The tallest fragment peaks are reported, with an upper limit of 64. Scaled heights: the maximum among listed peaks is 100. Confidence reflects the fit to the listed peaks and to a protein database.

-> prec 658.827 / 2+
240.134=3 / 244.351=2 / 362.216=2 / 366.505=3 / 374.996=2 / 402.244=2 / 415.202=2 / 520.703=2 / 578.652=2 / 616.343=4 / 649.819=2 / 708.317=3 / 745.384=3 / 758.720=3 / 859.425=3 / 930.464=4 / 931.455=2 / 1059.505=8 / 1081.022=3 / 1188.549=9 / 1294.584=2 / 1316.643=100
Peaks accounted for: 402.244 (y3), 616.343 (y5), 745.384 (y6), 859.425 (y7), 930.464 (y8), 1059.505 (y9), 1188.549 (y10), 240.134 (b2-H2O), 649.819 (p-H2O²⁺), 1316.643 (p)
Interpretation: KEEANEVDNLR (almost certain)
Calculated mass: 1315.6368 Da
Intensity explained: 83%
Cleavages seen: 7 of 10
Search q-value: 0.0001
Source protein: Actin cytoskeleton-regulatory complex protein END3 (END3, P39013)
Protein's organism: Saccharomyces cerevisiae
Order not fixed by the main ion series: V7-D8, N9-R11

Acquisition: Sample origin: Saccharomyces cerevisiae. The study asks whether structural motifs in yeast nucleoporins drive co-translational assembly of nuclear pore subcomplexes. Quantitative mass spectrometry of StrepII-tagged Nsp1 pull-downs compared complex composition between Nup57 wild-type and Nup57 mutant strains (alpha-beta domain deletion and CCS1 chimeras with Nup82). Experimental condition: material: affinity pull-down eluate. Digestion enzyme: trypsin. The mass spectrometer used for acquisition was Orbitrap Fusion Lumos. Peaks come from MaxQuant's processed lists, in which most multiply charged fragments are given as 1+.